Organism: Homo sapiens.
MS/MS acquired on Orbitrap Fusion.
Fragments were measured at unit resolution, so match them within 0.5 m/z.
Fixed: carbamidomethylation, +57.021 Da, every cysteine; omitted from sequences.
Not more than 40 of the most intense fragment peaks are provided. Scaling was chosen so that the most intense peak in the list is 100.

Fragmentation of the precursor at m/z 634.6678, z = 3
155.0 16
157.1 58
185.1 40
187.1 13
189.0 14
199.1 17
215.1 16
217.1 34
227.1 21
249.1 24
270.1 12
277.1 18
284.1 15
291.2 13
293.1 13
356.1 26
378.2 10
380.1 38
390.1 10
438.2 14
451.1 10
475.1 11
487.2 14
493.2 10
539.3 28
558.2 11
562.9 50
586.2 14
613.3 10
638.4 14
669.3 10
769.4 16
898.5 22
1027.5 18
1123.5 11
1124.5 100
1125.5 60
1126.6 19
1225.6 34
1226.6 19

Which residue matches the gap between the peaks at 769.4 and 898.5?
The difference is 129.1, which corresponds to glutamate (E), residue mass 129.0.

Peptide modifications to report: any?
Yes, the peptide carries a heavy SILAC label on K15 and a heavy SILAC label on K16.

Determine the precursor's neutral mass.
The value is 1900.982 Da, the product of (m/z − 1.00728) and 3.

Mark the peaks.
155.0  y1
157.1  a2
185.1  b2
270.1  y4(2+)
291.2  y2
438.2  y3
539.3  y4
558.2  b10-18(2+)
562.9  y9(2+)
613.3  y10(2+)
638.4  y5
769.4  y6
898.5  y7
1027.5  y8
1124.5  y9
1125.5  y9+i
1225.6  y10
1226.6  y10+i

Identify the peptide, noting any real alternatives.
LASEYLTPEEMVTFK(+8.01)K(+8.01) (confident)

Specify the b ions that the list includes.
b2.

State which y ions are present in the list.
y1, y2, y3, y4, y5, y6, y7, y8, y9 and y10.